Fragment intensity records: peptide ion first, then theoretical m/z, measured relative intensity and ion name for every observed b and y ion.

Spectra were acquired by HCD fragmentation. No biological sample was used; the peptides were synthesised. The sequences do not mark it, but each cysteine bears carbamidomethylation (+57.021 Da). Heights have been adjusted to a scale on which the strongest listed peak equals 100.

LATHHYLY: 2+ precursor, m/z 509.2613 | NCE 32
- 182.081 ... 100 y1
- 723.357 ... 73 b6
- 560.294 ... 59 b5
- 362.182 ... 36 b6++
- 185.128 ... 31 b2
- 836.441 ... 20 b7
- 295.165 ... 19 y2
- 595.287 ... 19 y4
- 833.394 ... 14 y6
- 904.431 ... 14 y7
- 423.235 ... 11 b4
- 418.724 ... 10 b7++
- 732.346 ... 9 y5
- 280.651 ... 6 b5++
- 452.719 ... 6 y7++
- 417.201 ... 5 y6++
- 286.176 ... 2 b3

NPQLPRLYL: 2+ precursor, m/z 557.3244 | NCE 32
- 661.403 ... 100 y5
- 774.487 ... 71 y6
- 902.546 ... 32 y7
- 500.303 ... 28 y8++
- 132.102 ... 17 y1
- 340.162 ... 17 b3
- 212.103 ... 5 b2
- 295.165 ... 5 y2
- 564.350 ... 4 y4

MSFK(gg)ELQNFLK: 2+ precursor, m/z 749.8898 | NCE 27
- 640.854 ... 100 y9++
- 891.493 ... 81 y7
- 684.370 ... 55 y10++
- 762.451 ... 48 y6
- 1133.631 ... 35 y8
- 147.113 ... 32 y1
- 649.367 ... 30 y5
- 521.308 ... 23 y4
- 260.197 ... 20 y2
- 567.319 ... 19 y8++
- 608.286 ... 17 b4
- 407.265 ... 13 y3
- 737.329 ... 12 b5
- 1239.583 ... 12 b9
- 1352.667 ... 12 b10
- 978.471 ... 9 b7
- 1280.700 ... 9 y9
- 366.148 ... 8 b3
- 850.413 ... 8 b6
- 219.080 ... 6 b2

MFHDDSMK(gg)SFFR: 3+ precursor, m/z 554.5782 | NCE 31
- 556.288 ... 100 y4
- 692.309 ... 26 y10++
- 469.256 ... 23 y3
- 798.426 ... 20 y5
- 733.261 ... 19 b6
- 175.119 ... 12 y1
- 322.187 ... 11 y2
- 399.716 ... 11 y5++
- 864.302 ... 11 b7
- 646.229 ... 10 b5
- 416.175 ... 9 b3
- 765.843 ... 8 y11++
- 531.202 ... 5 b4
- 279.116 ... 4 b2
- 1246.552 ... 4 y9
- 465.237 ... 3 y6++
- 553.723 ... 3 b8++
- 508.753 ... 2 y7++
- 623.780 ... 1 y9++
- 929.466 ... 1 y6
- 1016.498 ... 1 y7
- 1131.525 ... 1 y8

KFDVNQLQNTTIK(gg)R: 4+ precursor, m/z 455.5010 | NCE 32
- 530.341 ... 100 y3
- 631.389 ... 87 y4
- 417.257 ... 83 y2
- 391.198 ... 71 b3
- 490.266 ... 64 b4
- 846.479 ... 58 y6
- 175.119 ... 41 y1
- 732.436 ... 28 y5
- 732.367 ... 22 b6
- 604.309 ... 17 b5
- 302.658 ... 14 b5++
- 276.171 ... 9 b2
- 366.722 ... 9 y5++
- 974.538 ... 8 y7
- 265.674 ... 6 y3++

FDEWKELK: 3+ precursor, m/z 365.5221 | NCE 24
- 474.245 ... 100 y7++
- 703.414 ... 18 y5
- 352.211 ... 16 y5++
- 147.113 ... 15 y1
- 260.197 ... 15 y2
- 517.334 ... 10 y4
- 416.732 ... 9 y6++
- 263.103 ... 8 b2
- 389.239 ... 7 y3
- 392.145 ... 4 b3

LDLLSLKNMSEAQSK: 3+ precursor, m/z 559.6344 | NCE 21
- 724.893 ... 100 y13++
- 611.808 ... 69 y11++
- 668.350 ... 50 y12++
- 782.406 ... 32 y14++
- 229.118 ... 30 b2
- 342.202 ... 20 b3
- 649.315 ... 15 y6
- 568.292 ... 11 y10++
- 562.283 ... 10 y5
- 511.750 ... 6 y9++
- 433.241 ... 5 y4
- 455.286 ... 5 b4
- 542.318 ... 4 b5
- 894.399 ... 4 y8
- 897.540 ... 4 b8
- 514.794 ... 2 b9++
- 780.356 ... 1 y7

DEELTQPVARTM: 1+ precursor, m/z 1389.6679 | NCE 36
- 1274.641 ... 100 y11
- 374.119 ... 54 b3
- 1016.556 ... 47 y9
- 1145.598 ... 38 y10
- 674.365 ... 35 y6
- 487.203 ... 26 b4
- 588.251 ... 23 b5
- 245.077 ... 21 b2
- 1139.569 ... 20 b10
- 802.424 ... 17 y7
- 478.244 ... 13 y4
- 716.310 ... 10 b6
- 1240.617 ... 10 b11
- 903.472 ... 8 y8
- 251.106 ... 6 y2
- 813.362 ... 3 b7
- 912.431 ... 3 b8

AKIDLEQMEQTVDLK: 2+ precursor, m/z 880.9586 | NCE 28
- 1448.694 ... 100 y12
- 260.197 ... 94 y2
- 200.139 ... 89 b2
- 1220.583 ... 86 y10
- 375.224 ... 78 y3
- 1561.778 ... 71 y13
- 1091.540 ... 66 y9
- 1501.720 ... 65 b13
- 963.482 ... 60 y8
- 428.250 ... 53 b4
- 1333.667 ... 53 y11
- 832.441 ... 46 y7
- 313.223 ... 42 b3
- 541.334 ... 39 b5
- 147.113 ... 37 y1
- 670.377 ... 36 b6
- 575.340 ... 34 y5
- 845.440 ... 30 y14++
- 703.398 ... 29 y6
- 798.436 ... 26 b7
- 1386.693 ... 25 b12
- 1186.577 ... 23 b10
- 929.476 ... 22 b8
- 474.292 ... 21 y4
- 1058.519 ... 21 b9
- 751.364 ... 19 b13++
- 1287.625 ... 14 b11
- 781.393 ... 13 y13++
- 1614.804 ... 13 b14
- 807.906 ... 6 b14++
- 644.316 ... 5 b11++
- 593.792 ... 3 b10++